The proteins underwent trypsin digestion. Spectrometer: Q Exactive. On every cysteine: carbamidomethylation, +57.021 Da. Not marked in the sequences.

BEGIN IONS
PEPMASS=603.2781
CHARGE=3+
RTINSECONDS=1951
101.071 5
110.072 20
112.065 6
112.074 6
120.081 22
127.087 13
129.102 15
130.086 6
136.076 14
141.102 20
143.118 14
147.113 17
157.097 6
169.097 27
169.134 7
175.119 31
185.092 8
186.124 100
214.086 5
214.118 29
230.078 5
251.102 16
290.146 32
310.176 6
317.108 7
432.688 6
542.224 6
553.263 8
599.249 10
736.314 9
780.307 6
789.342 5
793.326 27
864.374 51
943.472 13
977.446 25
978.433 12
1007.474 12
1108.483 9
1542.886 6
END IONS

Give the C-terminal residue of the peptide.
It is arginine (R).

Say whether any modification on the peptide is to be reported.
No reportable modification.

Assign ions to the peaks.
110.072,imm(H)
129.102,int. VG-CO
157.097,int. VG
175.119,y1
186.124,a2
214.118,b2
230.078,int. DN
290.146,y2
317.108,int. DNS
432.688,y8^2
542.224,y4
599.249,y5
736.314,y6
789.342,y15-NH3^2
793.326,y7
864.374,y8
977.446,y9
1108.483,y10

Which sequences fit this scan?
NVGLDNSMIAGHGHDDR
Estimated confidence: 0.99

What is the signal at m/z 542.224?
m/z 542.224 is identified as y4, representing the last 4 residues (HDDR), charge 1+.

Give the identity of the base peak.
At m/z 186.124: a2, corresponding to the first 2 residues (NV), charge 1+, minus CO.